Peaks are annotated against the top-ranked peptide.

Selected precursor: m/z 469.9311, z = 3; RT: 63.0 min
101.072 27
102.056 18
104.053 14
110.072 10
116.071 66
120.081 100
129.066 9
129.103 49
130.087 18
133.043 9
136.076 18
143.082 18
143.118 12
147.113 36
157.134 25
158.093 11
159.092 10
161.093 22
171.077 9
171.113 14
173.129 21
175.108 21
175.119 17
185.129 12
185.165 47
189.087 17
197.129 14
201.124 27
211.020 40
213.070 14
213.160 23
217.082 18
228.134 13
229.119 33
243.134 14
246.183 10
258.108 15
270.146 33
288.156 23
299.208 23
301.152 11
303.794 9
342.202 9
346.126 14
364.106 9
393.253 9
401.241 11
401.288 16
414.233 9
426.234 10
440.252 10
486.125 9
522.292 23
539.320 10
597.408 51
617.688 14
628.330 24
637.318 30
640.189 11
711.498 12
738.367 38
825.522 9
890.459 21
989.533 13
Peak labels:
120.081	F immonium
129.103	y1-H2O
738.367	y6
147.113	y1
270.146	b3-H2O
637.318	y5
288.156	b3
522.292	y4
161.093	a2
890.459	y8-H2O
102.056	E immonium
130.087	y1-NH3
189.087	b2
197.129	y3++
346.126	int TDE
989.533	y9-H2O
401.241	b4
539.320	b6-H2O
246.183	y2
426.234	y7++
393.253	y3
171.077	b2-H2O
Best candidate: STVIVGLTDEFVK (prob. 99%)
Calculated mass: 1406.7657 Da
Intensity explained: 40%
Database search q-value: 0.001
Measured neutral mass: 1406.771 Da
Order not fixed by the main ion series: S1-T2, V5-G6

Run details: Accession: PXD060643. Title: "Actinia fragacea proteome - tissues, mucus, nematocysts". The material is from Actinia fragacea. Conditions of this sample: extract: SDT buffer protein extract, trypsin digest. Proteolysis: trypsin. Tandem mass spectra were obtained on Q Exactive HF by means of HCD fragmentation.